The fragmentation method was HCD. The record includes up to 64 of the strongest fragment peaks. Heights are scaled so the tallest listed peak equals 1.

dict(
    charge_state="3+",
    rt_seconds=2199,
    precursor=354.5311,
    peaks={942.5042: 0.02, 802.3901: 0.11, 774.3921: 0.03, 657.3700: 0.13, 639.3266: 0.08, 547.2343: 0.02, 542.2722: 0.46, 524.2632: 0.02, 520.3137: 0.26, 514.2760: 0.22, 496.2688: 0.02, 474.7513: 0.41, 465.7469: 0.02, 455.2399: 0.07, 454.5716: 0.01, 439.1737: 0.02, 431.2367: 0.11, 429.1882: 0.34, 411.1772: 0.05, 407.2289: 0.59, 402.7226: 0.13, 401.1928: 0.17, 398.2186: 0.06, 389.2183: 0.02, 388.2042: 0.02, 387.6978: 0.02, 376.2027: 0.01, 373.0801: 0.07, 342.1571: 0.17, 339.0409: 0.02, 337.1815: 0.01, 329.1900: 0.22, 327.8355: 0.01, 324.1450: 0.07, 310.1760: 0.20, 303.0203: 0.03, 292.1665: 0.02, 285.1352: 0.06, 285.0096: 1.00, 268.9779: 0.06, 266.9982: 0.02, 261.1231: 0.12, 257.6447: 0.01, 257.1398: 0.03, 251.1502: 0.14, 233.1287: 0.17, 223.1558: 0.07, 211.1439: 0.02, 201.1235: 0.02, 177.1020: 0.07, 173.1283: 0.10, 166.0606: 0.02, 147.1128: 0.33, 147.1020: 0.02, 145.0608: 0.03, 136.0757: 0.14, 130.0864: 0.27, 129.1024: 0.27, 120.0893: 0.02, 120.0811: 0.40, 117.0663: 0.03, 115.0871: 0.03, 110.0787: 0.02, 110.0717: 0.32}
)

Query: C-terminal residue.
That is lysine (K).

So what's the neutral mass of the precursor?
The m/z less the proton mass (1.00728), all multiplied by 3, is 1060.571 Da.

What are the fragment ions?
110.0717 = imm H, 117.0663 = int. SG-CO, 120.0811 = imm F, 129.1024 = y1-H2O, 130.0864 = y1-NH3, 136.0757 = imm Y, 145.0608 = int. SG, 147.1128 = y1, 173.1283 = a2, 201.1235 = b2, 211.1439 = int. LP, 223.1558 = int. HL-CO, 233.1287 = int. PY-CO, 251.1502 = int. HL, 257.1398 = int. FH-CO, 261.1231 = int. PY, 285.1352 = int. FH, 292.1665 = y2-H2O, 310.1760 = y2, 329.1900 = y5^2, 342.1571 = int. GFH, 389.2183 = y3-H2O, 398.2186 = int. FHL, 402.7226 = y6^2, 407.2289 = y3, 429.1882 = int. SGFH, 431.2367 = y7^2, 455.2399 = int. GFHL, 465.7469 = y8-H2O^2, 474.7513 = y8^2, 514.2760 = a5, 520.3137 = y4, 524.2632 = b5-H2O, 542.2722 = b5, 657.3700 = y5

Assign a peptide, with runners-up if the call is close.
ISGFHLPYK
Probability correct: 0.99